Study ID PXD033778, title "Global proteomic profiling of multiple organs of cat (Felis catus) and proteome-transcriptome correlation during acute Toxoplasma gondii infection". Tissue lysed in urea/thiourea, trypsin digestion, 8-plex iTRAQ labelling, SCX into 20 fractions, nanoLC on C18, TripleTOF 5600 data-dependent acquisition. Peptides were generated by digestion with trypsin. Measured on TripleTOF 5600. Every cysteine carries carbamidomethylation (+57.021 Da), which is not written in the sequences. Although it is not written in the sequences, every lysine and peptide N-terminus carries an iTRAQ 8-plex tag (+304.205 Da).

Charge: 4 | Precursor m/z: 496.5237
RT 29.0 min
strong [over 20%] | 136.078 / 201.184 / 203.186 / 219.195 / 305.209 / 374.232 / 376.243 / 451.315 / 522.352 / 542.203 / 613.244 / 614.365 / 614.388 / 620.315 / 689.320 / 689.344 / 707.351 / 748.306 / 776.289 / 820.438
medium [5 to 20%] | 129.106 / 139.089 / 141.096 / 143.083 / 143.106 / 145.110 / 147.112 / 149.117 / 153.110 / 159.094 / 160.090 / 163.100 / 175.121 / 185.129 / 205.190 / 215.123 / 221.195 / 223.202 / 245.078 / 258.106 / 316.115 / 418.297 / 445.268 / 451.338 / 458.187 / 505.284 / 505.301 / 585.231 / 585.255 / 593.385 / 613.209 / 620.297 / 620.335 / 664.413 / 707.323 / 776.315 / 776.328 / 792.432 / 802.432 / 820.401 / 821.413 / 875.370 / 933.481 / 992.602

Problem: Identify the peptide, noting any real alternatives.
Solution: AEDSLLAADEAAAK, probability 99%

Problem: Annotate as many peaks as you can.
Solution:
internal AAD	258.106
tag ion	305.209
b1	376.243
y1	451.315
b2	505.284
y2	522.352
y3	593.385
b3	620.315
y4	664.413
b4-18	689.344
b4	707.351
a5	792.432
b5-18	802.432
b5	820.438

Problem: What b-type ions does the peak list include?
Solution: b1, b2, b3, b4 and b5.

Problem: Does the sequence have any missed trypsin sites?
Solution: The peptide contains none.